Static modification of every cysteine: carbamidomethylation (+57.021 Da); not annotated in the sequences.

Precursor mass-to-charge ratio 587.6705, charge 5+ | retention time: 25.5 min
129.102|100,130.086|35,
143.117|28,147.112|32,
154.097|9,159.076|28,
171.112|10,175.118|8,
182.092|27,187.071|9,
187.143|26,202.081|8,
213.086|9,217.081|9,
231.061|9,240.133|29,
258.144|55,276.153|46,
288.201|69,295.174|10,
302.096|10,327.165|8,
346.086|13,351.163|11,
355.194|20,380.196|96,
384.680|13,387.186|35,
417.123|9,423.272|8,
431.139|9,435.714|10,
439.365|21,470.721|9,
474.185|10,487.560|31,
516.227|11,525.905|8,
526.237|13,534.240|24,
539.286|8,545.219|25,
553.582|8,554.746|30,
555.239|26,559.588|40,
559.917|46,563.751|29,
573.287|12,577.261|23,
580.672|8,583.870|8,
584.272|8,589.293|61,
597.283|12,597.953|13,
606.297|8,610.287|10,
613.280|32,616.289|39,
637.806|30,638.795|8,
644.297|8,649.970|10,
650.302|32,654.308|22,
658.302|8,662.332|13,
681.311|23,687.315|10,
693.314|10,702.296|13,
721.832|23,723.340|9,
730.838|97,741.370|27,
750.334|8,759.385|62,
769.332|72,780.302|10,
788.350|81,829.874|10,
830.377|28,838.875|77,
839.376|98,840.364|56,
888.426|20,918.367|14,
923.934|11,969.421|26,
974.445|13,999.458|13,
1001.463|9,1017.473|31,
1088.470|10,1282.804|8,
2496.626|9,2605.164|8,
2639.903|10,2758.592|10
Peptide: QALKDDDAETGLTDGEEKEEPKEEEK isolated at M+1
Posterior probability: 0.90
Other candidates: none
Modified residues: none; Bonds covered: 15 of 25; Observed mass: 2933.316 Da (M+1 peak)
Identified fragments: {"147.112": "y1", "276.153": "y2", "534.240": "y4", "662.332": "y5", "759.385": "y6", "380.196": "y6++", "888.426": "y7", "1017.473": "y8", "573.287": "y9++", "637.806": "y10++", "730.838": "y12++", "487.560": "y12+++", "788.350": "y13++", "525.905": "y13+++", "838.875": "y14++", "559.588": "y14+++", "597.283": "y15+++", "923.934": "y16++", "616.289": "y16+++", "974.445": "y17++", "649.970": "y17+++", "830.377": "b16++", "129.102": "y1-H2O", "130.086": "y1-NH3", "258.144": "y2-H2O", "387.186": "y3-H2O", "516.227": "y4-H2O", "741.370": "y6-H2O", "435.714": "y7-H2O++", "999.458": "y8-H2O", "693.314": "y11-H2O++", "721.832": "y12-H2O++", "829.874": "y14-H2O++", "182.092": "b2-H2O", "295.174": "b3-H2O", "423.272": "b4-H2O", "539.286": "b5-NH3", "654.308": "b6-NH3", "327.165": "b6-H2O++", "769.332": "b7-NH3", "384.680": "b7-H2O++", "839.376": "b8-H2O", "840.364": "b8-NH3", "969.421": "b9-NH3", "563.751": "b11-H2O++", "583.870": "precursor-H2O^5", "143.117": "int(GL-CO)", "159.076": "int(TG)", "171.112": "int(GL)", "187.071": "int(DA)", "217.081": "int(TD)", "231.061": "int(DD)", "302.096": "int(DDA)", "346.086": "int(DDD)", "355.194": "int(EPK)", "417.123": "int(DDDA)", "431.139": "int(DDAE)", "474.185": "int(KDDD)", "613.280": "int(PKEEE)", "526.237": "y13+++ M+1", "559.917": "y14+++ M+1", "650.302": "y17+++ M+1"}

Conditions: Species sampled: Homo sapiens. Note that fragmentation was by HCD.